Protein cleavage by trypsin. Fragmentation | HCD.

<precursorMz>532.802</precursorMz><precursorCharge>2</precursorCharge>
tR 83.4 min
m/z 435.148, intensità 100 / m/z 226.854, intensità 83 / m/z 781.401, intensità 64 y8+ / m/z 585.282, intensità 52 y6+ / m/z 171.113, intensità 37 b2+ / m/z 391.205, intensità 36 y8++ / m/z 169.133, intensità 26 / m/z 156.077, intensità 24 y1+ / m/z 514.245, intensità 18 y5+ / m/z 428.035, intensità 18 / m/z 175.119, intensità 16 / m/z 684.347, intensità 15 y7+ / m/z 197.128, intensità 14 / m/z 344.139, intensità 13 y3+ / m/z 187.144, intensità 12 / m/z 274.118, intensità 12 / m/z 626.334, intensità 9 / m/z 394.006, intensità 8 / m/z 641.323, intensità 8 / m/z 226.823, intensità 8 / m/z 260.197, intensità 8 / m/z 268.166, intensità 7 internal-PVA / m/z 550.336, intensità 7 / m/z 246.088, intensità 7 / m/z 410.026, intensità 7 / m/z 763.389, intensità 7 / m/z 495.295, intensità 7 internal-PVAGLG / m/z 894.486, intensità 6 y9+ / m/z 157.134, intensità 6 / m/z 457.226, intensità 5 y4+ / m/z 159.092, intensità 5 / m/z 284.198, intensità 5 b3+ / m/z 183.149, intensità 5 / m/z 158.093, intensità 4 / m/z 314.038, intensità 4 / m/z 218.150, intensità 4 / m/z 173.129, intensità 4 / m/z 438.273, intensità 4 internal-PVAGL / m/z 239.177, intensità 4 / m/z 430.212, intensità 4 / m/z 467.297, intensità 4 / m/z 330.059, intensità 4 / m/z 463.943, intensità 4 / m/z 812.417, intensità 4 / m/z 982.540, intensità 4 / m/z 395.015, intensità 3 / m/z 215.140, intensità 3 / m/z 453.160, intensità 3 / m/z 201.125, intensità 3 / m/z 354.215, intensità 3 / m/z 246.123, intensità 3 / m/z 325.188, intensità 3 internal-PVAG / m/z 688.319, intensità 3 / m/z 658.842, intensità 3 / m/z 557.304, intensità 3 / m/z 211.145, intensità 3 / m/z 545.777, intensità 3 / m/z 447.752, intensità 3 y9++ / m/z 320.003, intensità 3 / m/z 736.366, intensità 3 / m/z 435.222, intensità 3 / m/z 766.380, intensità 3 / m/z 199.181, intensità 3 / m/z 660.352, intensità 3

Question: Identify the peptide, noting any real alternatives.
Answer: AVIPVAGLGMH [very strong, 99%]

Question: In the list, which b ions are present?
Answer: b2 and b3.

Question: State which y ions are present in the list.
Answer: y1, y3, y4, y5, y6, y7, y8 and y9.

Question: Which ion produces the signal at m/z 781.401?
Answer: The identity of the m/z 781.401 peak is y8+: the last 8 residues (PVAGLGMH), charge 1+.